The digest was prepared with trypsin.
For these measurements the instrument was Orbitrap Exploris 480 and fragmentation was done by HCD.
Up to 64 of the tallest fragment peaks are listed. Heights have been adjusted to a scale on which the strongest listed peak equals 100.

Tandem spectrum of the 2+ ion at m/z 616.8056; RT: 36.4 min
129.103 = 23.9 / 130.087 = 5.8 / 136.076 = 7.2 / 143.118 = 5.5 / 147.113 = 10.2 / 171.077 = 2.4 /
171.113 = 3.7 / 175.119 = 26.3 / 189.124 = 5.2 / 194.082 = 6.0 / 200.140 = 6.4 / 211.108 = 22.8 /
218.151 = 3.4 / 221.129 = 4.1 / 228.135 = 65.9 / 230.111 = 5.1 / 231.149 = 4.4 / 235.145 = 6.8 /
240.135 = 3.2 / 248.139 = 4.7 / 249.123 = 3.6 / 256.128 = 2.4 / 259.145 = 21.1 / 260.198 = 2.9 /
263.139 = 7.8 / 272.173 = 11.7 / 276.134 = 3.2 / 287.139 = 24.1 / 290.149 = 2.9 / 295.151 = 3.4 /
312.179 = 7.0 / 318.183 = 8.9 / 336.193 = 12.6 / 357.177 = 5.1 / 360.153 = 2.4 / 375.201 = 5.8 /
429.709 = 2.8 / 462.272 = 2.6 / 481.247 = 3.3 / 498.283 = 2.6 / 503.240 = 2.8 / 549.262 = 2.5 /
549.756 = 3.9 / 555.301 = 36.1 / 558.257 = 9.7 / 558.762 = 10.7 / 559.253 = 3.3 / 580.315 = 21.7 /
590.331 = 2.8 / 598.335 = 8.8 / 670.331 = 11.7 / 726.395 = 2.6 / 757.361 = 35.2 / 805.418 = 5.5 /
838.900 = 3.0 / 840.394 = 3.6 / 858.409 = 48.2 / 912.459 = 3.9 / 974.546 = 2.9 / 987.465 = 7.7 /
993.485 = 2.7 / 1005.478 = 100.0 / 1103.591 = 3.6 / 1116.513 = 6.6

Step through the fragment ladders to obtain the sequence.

Precursor m/z 616.8056, charge 2+, neutral mass 1231.597 Da.

From a start of water plus a proton (19.018), the y ions read from the C-terminal end:
y1 175.119: +156.101 = R
y2 312.179: +137.060 = H
y4 498.283: +186.104 = a gap that may be S + V (this step gives no order)
y5 555.301: +57.018 = G
y6 670.331: +115.030 = D
y7 757.361: +87.030 = S
y8 858.409: +101.048 = T
y9 1005.478: +147.069 = F
Delta mass, final y ion to intact peptide (MH+): 227.13 = a gap that may be A + R, or L/I + N, or Q + V (this step gives no order)

b ions, from the N-terminus, starting at a proton (1.007):
b2 228.135: +227.128 = a gap that may be A + R, or L/I + N, or Q + V (this step gives no order)
b3 375.201: +147.066 = F

These steps get as far as {227.128}FTSDG{186.104}HR, leaving the gaps open.

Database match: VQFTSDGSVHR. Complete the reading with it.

The gap of 227.128 is VQ, calculated 227.127.
The gap of 186.104 is SV, calculated 186.100.
The whole peptide comes to 1231.595 Da, against 1231.597 measured.

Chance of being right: 99%
Interpreted peaks: 175.119 -> y1, 200.140 -> a2, 211.108 -> b2-17, 221.129 -> int FT-28, 228.135 -> b2, 248.139 -> int QF-28, 249.123 -> int FT, 276.134 -> int QF, 295.151 -> y2-17, 312.179 -> y2, 375.201 -> b3, 429.709 -> y8^2, 498.283 -> y4, 503.240 -> y9^2, 555.301 -> y5, 558.762 -> y10-17^2, 670.331 -> y6, 757.361 -> y7, 840.394 -> y8-18, 858.409 -> y8, 987.465 -> y9-18, 1005.478 -> y9, 1116.513 -> y10-17